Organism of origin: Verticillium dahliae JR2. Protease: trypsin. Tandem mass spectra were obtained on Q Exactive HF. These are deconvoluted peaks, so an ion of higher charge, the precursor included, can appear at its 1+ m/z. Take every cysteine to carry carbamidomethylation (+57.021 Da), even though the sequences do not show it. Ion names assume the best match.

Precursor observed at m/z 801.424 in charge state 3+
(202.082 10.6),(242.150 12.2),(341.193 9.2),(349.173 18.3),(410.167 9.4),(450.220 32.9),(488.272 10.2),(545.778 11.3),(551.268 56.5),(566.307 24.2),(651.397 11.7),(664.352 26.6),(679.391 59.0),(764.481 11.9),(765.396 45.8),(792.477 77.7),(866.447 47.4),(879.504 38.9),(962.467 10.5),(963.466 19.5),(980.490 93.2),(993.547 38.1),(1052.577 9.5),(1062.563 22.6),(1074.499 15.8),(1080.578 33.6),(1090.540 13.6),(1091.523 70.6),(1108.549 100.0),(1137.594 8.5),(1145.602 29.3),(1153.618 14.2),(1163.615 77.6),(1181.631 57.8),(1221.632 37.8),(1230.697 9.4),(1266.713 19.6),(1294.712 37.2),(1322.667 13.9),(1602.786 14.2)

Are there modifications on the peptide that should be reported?
No, none.

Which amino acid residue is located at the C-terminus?
Residue: lysine (K).

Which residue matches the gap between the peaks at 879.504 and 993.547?
Peak-to-peak difference 114.043; matches asparagine (N), residue mass 114.043.

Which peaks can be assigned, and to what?
y3 +SDK (349.173), y4 +T (450.220), y5 +T (551.268), y6 +L (664.352), y7 +T (765.396), y8 +T (866.447), y9 +N (980.490), y10 +Q (1108.549), y11 +I (1221.632), b3 +SPR (341.193), b5 +PQ (566.307), b6 +L (679.391), b7 +I (792.477), b8 +S (879.504), b9 +N (993.547), b10 +S (1080.578), b11 +T (1181.631), b12 +I (1294.712), y9-NH3 (963.466), y10-H2O (1090.540), y10-NH3 (1091.523), y10-H2O++ (545.778), b9-H2O++ (488.272), b10-H2O (1062.563), b11-H2O (1163.615), a6 (651.397), a7 (764.481), a12 (1266.713), SN internal (202.082), QL internal (242.150)

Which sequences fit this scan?
SPRPQLISNSTIQNTTLTTSDK [99%]

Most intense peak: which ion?
m/z 1108.549 is due to y10, that is, the last 10 residues (QNTTLTTSDK), charge 1+.